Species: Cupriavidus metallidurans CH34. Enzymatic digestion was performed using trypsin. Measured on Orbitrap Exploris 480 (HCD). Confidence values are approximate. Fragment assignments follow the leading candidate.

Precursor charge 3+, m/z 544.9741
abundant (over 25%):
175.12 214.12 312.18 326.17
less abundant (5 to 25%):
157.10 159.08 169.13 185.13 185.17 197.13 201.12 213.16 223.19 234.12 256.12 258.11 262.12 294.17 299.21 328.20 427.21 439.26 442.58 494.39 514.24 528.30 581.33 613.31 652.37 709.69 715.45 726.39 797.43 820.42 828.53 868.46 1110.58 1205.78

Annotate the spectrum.
y1 175.12
y2 312.18
y3 427.21
y4 514.24
y5 613.31
y6 726.39
y7 797.43
y8 868.46
y10 1110.58
b2 157.10
b3 214.12
b7 652.37
y2-H2O 294.17
int(PV-CO) 169.13
int(IA) 185.13
int(IV-CO) 185.17
int(PV) 197.13
int(IV) 213.16
int(PVE) 326.17
int(LPVE) 439.26
int(PVEIAA) 581.33

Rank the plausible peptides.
{"VGGLPVEIAAIVSN(deam)HR": 0.99}

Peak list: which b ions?
b2, b3 and b7.